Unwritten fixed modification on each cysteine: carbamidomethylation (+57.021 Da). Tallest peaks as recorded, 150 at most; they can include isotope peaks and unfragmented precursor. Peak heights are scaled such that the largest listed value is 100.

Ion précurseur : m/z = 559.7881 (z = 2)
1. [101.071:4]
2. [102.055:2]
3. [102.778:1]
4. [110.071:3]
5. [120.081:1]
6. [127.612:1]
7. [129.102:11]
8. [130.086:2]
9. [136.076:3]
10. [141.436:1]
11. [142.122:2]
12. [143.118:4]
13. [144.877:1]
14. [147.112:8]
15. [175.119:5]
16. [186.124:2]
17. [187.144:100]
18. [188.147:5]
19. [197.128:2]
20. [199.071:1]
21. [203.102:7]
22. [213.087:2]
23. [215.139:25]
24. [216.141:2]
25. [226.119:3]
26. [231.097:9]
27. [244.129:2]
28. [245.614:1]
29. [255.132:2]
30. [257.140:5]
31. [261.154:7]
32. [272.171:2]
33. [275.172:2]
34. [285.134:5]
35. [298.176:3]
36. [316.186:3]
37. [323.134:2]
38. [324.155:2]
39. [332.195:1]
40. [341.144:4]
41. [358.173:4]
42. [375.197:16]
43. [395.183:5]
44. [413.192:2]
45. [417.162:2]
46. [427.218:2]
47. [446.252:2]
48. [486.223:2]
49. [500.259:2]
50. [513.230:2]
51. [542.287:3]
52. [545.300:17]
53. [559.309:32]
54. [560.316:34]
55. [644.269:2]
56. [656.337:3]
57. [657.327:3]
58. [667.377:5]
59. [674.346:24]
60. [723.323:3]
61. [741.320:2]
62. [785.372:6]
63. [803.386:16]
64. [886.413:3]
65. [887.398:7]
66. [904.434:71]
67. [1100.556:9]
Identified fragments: y1 at 147.112; y2 at 261.154; y3 at 375.197; y5 at 545.300; y6 at 674.346; y7 at 803.386; y8 at 904.434; b2 at 215.139; b3 at 316.186; y1-H2O at 129.102; y1-NH3 at 130.086; y2-NH3 at 244.129; y3-NH3 at 358.173; y6-H2O at 656.337; y6-NH3 at 657.327; y7-H2O at 785.372; y8-H2O at 886.413; y8-NH3 at 887.398; y9-H2O++ at 500.259; b2-H2O at 197.128; b3-H2O at 298.176; b4-H2O at 427.218; a2 at 187.144; internal TE-CO at 203.102; internal TE-H2O at 213.087; internal TE at 231.097; internal TEEG at 417.162; E immonium at 102.055; a2 isotope at 188.147; b2 isotope at 216.141
Suggested sequence: TLTEEGINNK - almost certain
Modifications: none | Molecular formula: C46H79N13O19 | Calculated mass: 1117.5615 Da | Mass error: +0.1 ppm | Explained intensity: 70% | Backbone bonds with an ion: 7 of 9 | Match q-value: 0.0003 | Stretches of unproven order: T1-L2, G6-I7

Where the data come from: Protein cleavage by trypsin. MS used: Orbitrap Fusion Lumos.